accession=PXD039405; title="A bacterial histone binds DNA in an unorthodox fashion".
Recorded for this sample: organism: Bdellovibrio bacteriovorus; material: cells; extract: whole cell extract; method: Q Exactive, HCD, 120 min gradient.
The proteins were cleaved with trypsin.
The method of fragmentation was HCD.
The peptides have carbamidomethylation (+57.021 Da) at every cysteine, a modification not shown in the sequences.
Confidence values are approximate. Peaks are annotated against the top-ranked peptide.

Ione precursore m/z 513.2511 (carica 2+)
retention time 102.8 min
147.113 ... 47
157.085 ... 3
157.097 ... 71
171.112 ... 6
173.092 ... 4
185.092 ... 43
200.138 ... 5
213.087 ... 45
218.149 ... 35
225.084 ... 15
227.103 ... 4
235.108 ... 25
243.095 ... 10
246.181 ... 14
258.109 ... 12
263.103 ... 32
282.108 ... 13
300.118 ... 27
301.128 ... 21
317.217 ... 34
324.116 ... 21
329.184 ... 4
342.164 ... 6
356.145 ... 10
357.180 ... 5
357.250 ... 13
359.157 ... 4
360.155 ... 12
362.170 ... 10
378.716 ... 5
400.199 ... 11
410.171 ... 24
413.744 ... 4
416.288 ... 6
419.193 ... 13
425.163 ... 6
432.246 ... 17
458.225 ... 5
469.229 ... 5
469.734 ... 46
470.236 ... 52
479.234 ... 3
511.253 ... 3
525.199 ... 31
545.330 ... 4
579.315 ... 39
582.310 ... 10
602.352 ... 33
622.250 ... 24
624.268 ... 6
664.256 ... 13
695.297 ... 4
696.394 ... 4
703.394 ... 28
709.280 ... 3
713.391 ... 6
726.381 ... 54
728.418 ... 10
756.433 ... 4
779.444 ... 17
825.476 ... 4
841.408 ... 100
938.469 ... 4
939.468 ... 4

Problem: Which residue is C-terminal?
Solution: Residue: lysine (K).

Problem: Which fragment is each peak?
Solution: 147.11 [y(1)+ +K], 218.15 [y(2)+ +A], 317.22 [y(3)+ +V], 432.25 [y(4)+ +D], 579.32 [y(5)+ +F], 726.38 [y(6)+ +F], 841.41 [y(7)+ +D], 938.47 [y(8)+ +P], 469.73 [y(8)++], 185.09 [b(2)+ +SP], 300.12 [b(3)+ +D], 709.28 [b(6)+ +FFD], 200.14 [y(2)-H2O+], 282.11 [b(3)-H2O+], 157.10 [a(2)+], 171.11 [int VA], 213.09 [int PD], 235.11 [int DF-CO], 263.10 [int DF], 360.16 [int PDF], 362.17 [int FDV], 410.17 [int DFF], 525.20 [int DFFD], 622.25 [int PDFFD], 470.24 [y(8)++ M+1], 939.47 [y(8)+ M+1]

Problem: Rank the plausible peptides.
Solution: SPDFFDVAK (99%)
Further peaks fit a co-eluting peptide: YHVVTLPEELPLK (3+, m/z 513.29): 301.13 [b(2)+], 357.25 [y(3)+], 400.20 [b(3)+], 728.42 [y(6)+], 825.48 [y(7)+]